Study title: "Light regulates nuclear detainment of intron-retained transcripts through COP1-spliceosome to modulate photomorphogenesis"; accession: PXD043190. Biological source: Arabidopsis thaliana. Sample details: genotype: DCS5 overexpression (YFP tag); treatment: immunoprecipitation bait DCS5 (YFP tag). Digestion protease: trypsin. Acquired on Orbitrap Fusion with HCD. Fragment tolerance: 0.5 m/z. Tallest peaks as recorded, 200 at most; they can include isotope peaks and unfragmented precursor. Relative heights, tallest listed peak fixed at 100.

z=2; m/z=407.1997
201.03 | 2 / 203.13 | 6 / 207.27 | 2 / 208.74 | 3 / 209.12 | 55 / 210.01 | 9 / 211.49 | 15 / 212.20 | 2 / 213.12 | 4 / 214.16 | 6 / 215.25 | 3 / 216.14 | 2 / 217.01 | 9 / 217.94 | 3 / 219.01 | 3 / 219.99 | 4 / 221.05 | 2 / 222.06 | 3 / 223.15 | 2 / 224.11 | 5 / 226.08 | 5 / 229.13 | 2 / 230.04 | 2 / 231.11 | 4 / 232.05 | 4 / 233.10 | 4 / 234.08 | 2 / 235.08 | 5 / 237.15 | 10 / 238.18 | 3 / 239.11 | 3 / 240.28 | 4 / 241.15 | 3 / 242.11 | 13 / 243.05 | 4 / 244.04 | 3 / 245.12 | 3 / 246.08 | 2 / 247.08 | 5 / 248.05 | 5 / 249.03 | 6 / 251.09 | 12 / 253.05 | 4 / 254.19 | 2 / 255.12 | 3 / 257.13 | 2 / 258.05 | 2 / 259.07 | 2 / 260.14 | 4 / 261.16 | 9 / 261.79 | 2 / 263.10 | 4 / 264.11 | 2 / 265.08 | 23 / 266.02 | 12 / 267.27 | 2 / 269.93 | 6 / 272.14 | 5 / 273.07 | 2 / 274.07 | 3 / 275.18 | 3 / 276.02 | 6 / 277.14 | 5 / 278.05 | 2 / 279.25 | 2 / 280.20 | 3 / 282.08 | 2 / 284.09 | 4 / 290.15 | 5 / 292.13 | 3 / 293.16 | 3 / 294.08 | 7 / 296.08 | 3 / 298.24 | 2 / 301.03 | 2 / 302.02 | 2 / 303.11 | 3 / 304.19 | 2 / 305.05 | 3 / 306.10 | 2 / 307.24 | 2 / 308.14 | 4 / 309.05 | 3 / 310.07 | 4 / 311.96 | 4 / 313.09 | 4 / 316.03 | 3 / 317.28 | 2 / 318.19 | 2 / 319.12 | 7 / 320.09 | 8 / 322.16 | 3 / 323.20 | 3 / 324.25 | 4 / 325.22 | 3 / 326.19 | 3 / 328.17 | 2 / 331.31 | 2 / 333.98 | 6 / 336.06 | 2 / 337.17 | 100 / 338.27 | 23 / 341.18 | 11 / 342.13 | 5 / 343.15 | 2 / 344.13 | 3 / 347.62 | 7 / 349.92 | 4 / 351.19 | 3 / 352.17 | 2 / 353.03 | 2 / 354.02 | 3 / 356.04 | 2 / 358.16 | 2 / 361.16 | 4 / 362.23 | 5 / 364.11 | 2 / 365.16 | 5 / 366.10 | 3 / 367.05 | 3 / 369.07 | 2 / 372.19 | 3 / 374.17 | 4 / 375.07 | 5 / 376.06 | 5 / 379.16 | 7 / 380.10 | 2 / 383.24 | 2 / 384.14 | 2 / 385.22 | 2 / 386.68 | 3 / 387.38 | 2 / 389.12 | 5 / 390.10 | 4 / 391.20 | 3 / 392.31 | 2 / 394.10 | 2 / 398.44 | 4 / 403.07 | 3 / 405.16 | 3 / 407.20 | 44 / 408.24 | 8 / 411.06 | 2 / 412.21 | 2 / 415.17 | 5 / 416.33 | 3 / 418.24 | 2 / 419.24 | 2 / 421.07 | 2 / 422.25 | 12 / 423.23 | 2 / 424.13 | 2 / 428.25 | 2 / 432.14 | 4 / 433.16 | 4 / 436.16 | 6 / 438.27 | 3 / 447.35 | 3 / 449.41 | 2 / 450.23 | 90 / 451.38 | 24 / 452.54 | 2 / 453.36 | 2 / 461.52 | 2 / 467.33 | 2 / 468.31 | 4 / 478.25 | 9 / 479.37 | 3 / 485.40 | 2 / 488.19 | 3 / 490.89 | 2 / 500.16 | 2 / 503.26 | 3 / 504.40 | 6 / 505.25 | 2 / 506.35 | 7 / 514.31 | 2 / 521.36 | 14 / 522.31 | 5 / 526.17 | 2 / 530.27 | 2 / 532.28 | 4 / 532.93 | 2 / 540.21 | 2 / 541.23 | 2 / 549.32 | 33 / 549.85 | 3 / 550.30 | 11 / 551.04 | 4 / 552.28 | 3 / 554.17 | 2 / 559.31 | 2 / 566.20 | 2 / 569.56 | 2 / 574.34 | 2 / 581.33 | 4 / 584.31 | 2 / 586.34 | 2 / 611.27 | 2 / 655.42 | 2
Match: AHQLVMD
How sure: 80%
Measured neutral mass: 812.385 Da
Peak identities:
337.17  b3
450.23  b4
209.12  b2
549.32  b5
451.38  b4+i
265.08  y2
521.36  a5
422.25  a4